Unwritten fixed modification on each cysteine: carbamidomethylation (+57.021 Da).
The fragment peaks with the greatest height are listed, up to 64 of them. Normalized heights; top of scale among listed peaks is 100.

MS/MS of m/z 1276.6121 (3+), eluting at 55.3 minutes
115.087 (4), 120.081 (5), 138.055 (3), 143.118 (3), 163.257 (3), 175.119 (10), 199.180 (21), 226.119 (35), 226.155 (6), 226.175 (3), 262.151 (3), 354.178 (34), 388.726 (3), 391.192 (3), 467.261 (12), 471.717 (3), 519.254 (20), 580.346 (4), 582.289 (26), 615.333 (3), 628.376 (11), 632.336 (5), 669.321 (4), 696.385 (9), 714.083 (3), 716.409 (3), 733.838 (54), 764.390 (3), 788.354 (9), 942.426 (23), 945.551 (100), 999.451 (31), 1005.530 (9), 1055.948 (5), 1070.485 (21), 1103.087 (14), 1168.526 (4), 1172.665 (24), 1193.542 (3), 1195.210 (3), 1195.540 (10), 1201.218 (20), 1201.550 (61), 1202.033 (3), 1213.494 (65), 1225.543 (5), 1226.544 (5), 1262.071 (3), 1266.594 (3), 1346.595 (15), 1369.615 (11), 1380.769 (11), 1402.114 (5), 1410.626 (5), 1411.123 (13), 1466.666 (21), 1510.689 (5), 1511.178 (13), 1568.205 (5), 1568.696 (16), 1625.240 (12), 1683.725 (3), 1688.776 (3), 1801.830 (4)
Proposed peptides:
* ILPQQLDSIQGNAGGPKPGSGEGCPPAMAGPGPGDQESR (confidence 99%)
Formula: C159H255N49O57S2
Calculated mass: 3826.8003 Da
Share of listed intensity explained: 60%
Bond coverage: 21 of 38
Protein match: CUE domain-containing protein 1 (CUEDC1, Q9NWM3)
Organism: Homo sapiens
Measured neutral mass: 3826.814 Da
Residues the ladder does not order: P3-Q4, S8-I9, G11-A13, P16-K17, P18-E22, G23-C24, P26-M28, P31-G32, P33-D35
Explained peaks: 175.12 -> y1, 199.18 -> a2, 226.12 -> int(PQ), 226.16 -> int(PK), 262.15 -> y2, 354.18 -> int(PQQ), 391.19 -> y3, 467.26 -> int(LPQQ), 471.72 -> y9(2+), 519.25 -> y4, 580.35 -> b5, 582.29 -> int(PQQLD), 669.32 -> int(PQQLDS), 733.84 -> y15(2+), 788.35 -> y7, 942.43 -> y9, 999.45 -> y10, 1055.95 -> y22(2+), 1070.49 -> y11, 1168.53 -> y24(2+), 1201.22 -> y37(3+), 1201.55 -> y37(3+)+i, 1225.54 -> y26(2+), 1346.60 -> y29(2+), 1369.62 -> y14, 1402.11 -> y30-17(2+), 1410.63 -> y30(2+), 1411.12 -> y30(2+)+i, 1466.67 -> y15, 1510.69 -> y32(2+), 1568.21 -> y33(2+), 1568.70 -> y33(2+)+i, 1683.73 -> y17, 1688.78 -> y35(2+)

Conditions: Species sampled: Homo sapiens. Conditions of this sample: material: kidney tissue; method: LC-MS/MS, Q Exactive HF. The peptides result from digestion with trypsin. Fragmentation technique: HCD.